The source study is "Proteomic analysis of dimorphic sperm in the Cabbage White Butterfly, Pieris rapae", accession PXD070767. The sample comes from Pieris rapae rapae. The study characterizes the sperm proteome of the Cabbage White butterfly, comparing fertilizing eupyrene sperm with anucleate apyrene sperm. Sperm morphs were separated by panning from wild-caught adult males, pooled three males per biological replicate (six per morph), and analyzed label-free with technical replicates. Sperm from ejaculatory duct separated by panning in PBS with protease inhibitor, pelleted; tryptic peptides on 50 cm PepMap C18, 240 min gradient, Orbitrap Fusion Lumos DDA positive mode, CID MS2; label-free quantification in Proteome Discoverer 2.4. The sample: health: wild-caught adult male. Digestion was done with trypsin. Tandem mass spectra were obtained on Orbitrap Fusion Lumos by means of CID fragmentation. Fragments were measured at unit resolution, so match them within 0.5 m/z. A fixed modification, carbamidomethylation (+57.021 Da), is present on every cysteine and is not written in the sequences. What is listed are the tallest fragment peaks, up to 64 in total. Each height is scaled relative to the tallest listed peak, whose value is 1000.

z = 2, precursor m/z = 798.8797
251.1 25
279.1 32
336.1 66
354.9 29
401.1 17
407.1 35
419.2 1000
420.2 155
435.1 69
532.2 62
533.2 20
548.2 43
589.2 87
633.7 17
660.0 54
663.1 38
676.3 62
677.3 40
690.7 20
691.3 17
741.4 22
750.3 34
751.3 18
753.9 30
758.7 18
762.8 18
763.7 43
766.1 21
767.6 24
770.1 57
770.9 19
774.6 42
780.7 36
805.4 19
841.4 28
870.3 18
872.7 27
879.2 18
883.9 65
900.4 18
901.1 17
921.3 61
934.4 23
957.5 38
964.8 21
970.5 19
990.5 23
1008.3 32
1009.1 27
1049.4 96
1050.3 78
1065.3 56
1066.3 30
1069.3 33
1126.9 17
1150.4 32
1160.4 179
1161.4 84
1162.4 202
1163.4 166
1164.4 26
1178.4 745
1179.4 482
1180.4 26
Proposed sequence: DYGVLDEESGIPFR (prob. 99%)
Modified residues: none | Formula: C71H105N17O25 | Calculated mass: 1595.7468 Da | Mass error: -1.2 ppm | Share of listed intensity explained: 80% | Bonds covered: 10 of 13 | Measured neutral mass: 1595.745 Da
What each peak is: 251.1 a_2; 279.1 b_2; 336.1 b_3; 401.1 y_3-18; 407.1 a_4; 419.2 y_3; 420.2 y_3+i; 435.1 b_4; 532.2 y_4; 533.2 y_4+i; 548.2 b_5; 589.2 y_5; 663.1 b_6; 676.3 y_6; 741.4 y_13^2; 921.3 b_8; 934.4 y_8; 1008.3 b_9; 1049.4 y_9; 1050.3 y_9+i; 1065.3 b_10; 1066.3 b_10+i; 1150.4 a_11; 1160.4 b_11-18; 1161.4 b_11-18+i; 1162.4 y_10; 1163.4 y_10+i; 1178.4 b_11; 1179.4 b_11+i